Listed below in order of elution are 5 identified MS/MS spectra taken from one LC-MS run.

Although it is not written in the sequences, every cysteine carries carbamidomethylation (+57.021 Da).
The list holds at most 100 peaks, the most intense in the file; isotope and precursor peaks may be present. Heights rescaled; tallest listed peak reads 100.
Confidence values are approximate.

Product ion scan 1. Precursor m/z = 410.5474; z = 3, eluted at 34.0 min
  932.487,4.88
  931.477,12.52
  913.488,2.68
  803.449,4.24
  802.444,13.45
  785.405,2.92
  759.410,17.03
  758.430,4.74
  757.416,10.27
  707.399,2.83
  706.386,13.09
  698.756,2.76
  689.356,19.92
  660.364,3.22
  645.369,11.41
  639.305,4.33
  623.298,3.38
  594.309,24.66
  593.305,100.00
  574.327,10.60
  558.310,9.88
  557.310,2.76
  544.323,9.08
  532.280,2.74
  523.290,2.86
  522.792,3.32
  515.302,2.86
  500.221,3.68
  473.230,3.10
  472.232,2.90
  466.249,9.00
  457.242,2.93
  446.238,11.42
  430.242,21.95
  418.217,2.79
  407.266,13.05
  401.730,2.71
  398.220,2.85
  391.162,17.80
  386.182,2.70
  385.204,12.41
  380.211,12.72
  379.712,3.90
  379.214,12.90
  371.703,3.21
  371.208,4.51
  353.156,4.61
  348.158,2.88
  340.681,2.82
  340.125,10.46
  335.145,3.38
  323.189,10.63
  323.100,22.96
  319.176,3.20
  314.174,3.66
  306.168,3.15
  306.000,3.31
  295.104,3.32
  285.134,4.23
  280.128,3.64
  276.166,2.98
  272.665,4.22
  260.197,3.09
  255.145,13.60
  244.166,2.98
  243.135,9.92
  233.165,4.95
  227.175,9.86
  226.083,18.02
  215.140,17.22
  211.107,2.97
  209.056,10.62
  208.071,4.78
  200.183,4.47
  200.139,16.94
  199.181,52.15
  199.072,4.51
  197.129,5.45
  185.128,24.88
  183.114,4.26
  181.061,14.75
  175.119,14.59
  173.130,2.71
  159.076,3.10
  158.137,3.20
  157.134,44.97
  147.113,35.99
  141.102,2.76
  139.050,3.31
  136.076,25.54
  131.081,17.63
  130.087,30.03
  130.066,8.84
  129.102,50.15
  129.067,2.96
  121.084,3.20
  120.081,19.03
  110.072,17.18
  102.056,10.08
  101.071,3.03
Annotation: y1-H2O at 129.102, y1 at 147.113, y1-NH3 at 130.087, Imm-F at 120.081, b2-H2O at 226.083, Imm-H at 110.072, y6 at 759.410, y3 at 407.266, y6++ at 380.211, y5 at 645.369, y5++ at 323.189, b3-H2O at 340.125, a1 at 102.056, y4 at 544.323, int. NTH at 353.156, y6-H2O++ at 371.208, y4++ at 272.665, int. NTH-H2O at 335.145, Imm-F 13C at 121.084, y2 at 260.197, int. HFI at 398.220, int. THF at 386.182
Matches:
1. ENNINTHFIK (confident, 99%)
Precursor error: +0.3 ppm
Bonds covered: 6 of 9
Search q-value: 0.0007

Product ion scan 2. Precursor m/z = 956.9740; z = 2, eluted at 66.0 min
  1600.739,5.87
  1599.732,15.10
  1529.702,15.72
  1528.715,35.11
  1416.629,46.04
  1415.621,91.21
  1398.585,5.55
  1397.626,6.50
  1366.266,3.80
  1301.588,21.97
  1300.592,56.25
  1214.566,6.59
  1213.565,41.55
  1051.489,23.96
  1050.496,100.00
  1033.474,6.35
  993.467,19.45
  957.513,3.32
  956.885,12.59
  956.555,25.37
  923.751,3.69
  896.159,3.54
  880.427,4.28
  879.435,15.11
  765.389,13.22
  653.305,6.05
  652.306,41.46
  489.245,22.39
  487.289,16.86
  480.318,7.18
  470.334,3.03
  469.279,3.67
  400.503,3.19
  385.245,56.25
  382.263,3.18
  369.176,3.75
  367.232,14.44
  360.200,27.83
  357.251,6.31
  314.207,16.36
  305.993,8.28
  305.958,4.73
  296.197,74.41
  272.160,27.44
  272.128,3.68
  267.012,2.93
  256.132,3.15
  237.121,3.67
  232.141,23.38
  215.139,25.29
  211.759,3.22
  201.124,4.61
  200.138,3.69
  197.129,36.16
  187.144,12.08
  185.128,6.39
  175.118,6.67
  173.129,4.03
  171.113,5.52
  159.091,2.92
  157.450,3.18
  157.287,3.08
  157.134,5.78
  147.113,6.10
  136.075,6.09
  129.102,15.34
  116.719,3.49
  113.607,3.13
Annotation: y9 at 1050.496, y12 at 1415.621, b3-H2O at 296.197, b4 at 385.245, y11 at 1300.592, y12 13C at 1416.629, y10 at 1213.565, y5 at 652.306, b2-H2O at 197.129, y13 at 1528.715, y3 at 360.200, int. TVA at 272.160, b2 at 215.139, y2 at 232.141, y4 at 489.245, y11 13C at 1301.588, y8 at 993.467, b3 at 314.207, y7 at 879.435, y14 at 1599.732, b4-H2O at 367.232, y6 at 765.389, a2 at 187.144, b5-H2O at 480.318, y1 at 175.118, y10 13C at 1214.566, int. AI at 185.128, y9-NH3 at 1033.474, a4 at 357.251, Imm-Y at 136.075, y5 13C at 653.305, y14 13C at 1600.739, int. AI-CO at 157.134, y12-NH3 at 1398.585, int. VA at 171.113, int. TV at 201.124, int. TV-CO at 173.129
Matches:
1. LTVAIDSYGNNIYEQGR (confident, 99%)
Precursor error: +0.4 ppm
Bonds covered: 15 of 16
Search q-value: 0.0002

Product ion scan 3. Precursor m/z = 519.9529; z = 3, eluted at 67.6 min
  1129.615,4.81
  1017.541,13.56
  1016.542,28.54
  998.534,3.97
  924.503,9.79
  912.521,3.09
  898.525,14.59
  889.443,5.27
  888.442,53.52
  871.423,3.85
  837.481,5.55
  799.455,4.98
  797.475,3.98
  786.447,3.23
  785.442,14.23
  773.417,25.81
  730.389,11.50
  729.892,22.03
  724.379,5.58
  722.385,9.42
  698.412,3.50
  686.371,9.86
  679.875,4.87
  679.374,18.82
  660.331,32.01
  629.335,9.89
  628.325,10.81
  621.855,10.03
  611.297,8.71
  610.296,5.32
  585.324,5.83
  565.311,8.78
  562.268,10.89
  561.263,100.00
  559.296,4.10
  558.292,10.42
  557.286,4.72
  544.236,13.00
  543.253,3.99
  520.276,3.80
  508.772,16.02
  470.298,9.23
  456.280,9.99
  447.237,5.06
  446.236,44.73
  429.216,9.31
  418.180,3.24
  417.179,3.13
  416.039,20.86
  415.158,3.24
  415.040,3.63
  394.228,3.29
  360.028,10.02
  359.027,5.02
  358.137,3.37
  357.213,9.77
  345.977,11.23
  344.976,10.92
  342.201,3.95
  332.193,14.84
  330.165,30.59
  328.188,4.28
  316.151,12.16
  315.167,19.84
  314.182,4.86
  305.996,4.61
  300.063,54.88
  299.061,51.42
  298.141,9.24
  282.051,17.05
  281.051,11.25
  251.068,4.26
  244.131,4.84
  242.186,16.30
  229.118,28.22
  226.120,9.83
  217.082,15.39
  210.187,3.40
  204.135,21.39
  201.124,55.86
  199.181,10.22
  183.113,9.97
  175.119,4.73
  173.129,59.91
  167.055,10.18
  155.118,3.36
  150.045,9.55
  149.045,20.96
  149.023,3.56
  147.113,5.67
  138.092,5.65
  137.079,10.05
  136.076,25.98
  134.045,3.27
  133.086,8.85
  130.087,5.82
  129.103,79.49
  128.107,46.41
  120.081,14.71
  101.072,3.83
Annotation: y5 at 561.263, y1-H2O at 129.103, a2 at 173.129, b2 at 201.124, y8 at 888.442, y4 at 446.236, y6 at 660.331, int. TDL at 330.165, y9 at 1016.542, int. DL at 229.118, y7 at 773.417, y13++ at 729.892, y2 at 204.135, y3-NH3 at 315.167, y12++ at 679.374, int. LK at 242.186, y9++ at 508.772, int. TD at 217.082, y3 at 332.193, b8 at 898.525, b7 at 785.442, y9 13C at 1017.541, y5-NH3 at 544.236, b3 at 316.151, y13++ 13C at 730.389, y5 13C at 562.268, y11++ at 621.855, int. KDLV at 456.280, b2-H2O at 183.113, int. LKD at 357.213, b3-H2O at 298.141, int. DLLK at 470.298, y10++ at 565.311, y1-NH3 at 130.087, y1 at 147.113, y8 13C at 889.443, y4 13C at 447.237, y12++ 13C at 679.875, y3-H2O at 314.182, int. KD at 244.131, y10 at 1129.615, int. DLV at 328.188, y5-H2O at 543.253, y9-H2O at 998.534, int. DLL at 342.201, y8-NH3 at 871.423, Imm-Q at 101.072, int. DNQ at 358.137, int. DNQG at 415.158, b7 13C at 786.447
Matches:
1. VTDLLKDLVDNQGK (confident, 99%)
Precursor error: -2.6 ppm
Bonds covered: 13 of 13
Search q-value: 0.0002

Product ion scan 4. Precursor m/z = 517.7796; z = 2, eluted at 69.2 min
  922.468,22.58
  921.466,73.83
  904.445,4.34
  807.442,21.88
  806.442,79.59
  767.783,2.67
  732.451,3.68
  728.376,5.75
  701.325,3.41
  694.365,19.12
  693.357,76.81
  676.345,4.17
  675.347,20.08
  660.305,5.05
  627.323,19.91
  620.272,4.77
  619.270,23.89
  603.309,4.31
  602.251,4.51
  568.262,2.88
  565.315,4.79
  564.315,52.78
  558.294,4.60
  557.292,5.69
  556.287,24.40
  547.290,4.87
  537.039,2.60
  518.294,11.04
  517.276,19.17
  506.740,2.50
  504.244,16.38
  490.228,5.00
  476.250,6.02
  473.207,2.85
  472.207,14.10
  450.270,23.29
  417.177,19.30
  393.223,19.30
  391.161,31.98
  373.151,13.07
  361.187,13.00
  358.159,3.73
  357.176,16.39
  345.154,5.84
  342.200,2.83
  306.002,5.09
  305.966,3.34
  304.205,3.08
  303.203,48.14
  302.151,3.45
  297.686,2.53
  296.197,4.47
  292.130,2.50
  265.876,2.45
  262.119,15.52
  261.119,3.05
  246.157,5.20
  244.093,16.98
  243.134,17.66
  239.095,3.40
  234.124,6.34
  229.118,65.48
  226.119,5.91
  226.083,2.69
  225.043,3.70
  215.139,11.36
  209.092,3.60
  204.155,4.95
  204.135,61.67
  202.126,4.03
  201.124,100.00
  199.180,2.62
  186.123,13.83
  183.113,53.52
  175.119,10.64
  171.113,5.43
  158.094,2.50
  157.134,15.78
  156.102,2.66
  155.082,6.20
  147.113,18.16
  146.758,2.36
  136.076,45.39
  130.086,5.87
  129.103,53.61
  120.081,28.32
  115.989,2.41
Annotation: a2 at 201.124, y7 at 806.442, y6 at 693.357, y8 at 921.466, b2 at 229.118, y2 at 204.135, y1-H2O at 129.103, y5 at 564.315, y3 at 303.203, int. ENF at 391.161, Imm-F at 120.081, y4 at 450.270, y8 13C at 922.468, y7 13C at 807.442, y6-H2O at 675.347, y6 13C at 694.365, y1 at 147.113, int. IE at 243.134, int. EN at 244.093, int. IEN at 357.176, int. IENF at 504.244, int. NF at 262.119, int. DIEN at 472.207, y2-H2O at 186.123, int. ENF-H2O at 373.151, int. NFV at 361.187, int. IE-CO at 215.139, int. NF-CO at 234.124, y1-NH3 at 130.086, int. ENFV at 490.228, y5-NH3 at 547.290, y5 13C at 565.315, y8-NH3 at 904.445, y6-H2O 13C at 676.345, a2 13C at 202.126, int. DIE at 358.159, y3 13C at 304.205, b5-NH3 at 568.262, int. DIEN 13C at 473.207, b3 at 342.200, int. EN-H2O at 226.083
Matches:
1. LDIENFVGK (confident, 99%)
Precursor error: +0.2 ppm
Bonds covered: 8 of 8
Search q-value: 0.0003

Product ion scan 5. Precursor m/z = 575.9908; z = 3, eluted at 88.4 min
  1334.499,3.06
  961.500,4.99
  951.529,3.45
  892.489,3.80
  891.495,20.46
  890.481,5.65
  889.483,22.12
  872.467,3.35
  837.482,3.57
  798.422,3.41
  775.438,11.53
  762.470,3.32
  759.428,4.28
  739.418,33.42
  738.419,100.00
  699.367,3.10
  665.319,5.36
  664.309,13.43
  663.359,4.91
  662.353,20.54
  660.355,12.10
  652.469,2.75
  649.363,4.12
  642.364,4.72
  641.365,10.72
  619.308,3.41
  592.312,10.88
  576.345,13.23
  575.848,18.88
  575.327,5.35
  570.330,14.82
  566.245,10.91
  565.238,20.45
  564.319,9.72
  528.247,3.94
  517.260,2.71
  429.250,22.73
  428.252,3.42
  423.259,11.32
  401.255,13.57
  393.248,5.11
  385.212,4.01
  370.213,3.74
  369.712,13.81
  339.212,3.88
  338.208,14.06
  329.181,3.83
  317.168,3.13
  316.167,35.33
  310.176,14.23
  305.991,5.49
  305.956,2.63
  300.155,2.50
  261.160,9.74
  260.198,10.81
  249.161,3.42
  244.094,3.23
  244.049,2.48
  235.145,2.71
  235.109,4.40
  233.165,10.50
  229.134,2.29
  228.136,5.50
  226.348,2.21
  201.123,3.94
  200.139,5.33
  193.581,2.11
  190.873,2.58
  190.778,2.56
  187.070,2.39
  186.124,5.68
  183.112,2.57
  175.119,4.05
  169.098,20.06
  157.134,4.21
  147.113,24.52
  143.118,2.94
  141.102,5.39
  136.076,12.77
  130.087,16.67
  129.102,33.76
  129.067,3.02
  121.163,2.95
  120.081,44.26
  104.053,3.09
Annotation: y6 at 738.419, Imm-F at 120.081, int. PAF at 316.167, y1-H2O at 129.102, y6 13C at 739.418, y1 at 147.113, int. PAFL at 429.250, b8 at 889.483, b6 at 662.353, int. PA at 169.098, y1-NH3 at 130.087, y4 at 570.330, y2 at 310.176, y6++ at 369.712, Imm-Y at 136.076, b7 at 775.438, y3 at 423.259, int. PAFLY at 592.312, y5 at 641.365, int. FL-CO at 233.165, int. FL at 261.160, b8 13C at 890.481, int. LN at 228.136, int. PA-CO at 141.102, b2 at 200.139, b6 13C at 663.359, y5 13C at 642.364, int. SF at 235.109, b3 at 329.181, y6++ 13C at 370.213, y7 at 837.482, y8 at 951.529, b4 at 428.252, int. PAF 13C at 317.168, b2-NH3 at 183.112
Matches:
1. AKEVSFLNVPAFLYK (confident, 99%)
Precursor error: +0.2 ppm
Bonds covered: 12 of 14
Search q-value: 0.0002

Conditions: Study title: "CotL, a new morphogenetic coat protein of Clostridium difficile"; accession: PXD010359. Sample organism: Clostridioides difficile 630. The study characterises CotL, a spore coat protein of Clostridioides difficile needed for assembly of the spore coat and exosporium. Shotgun proteomics of purified spores was used to identify spore proteins. Only one run, from strain 630 spores, is deposited here. Digestion of the proteins employed trypsin. Instrument: Q Exactive HF; fragmentation: HCD.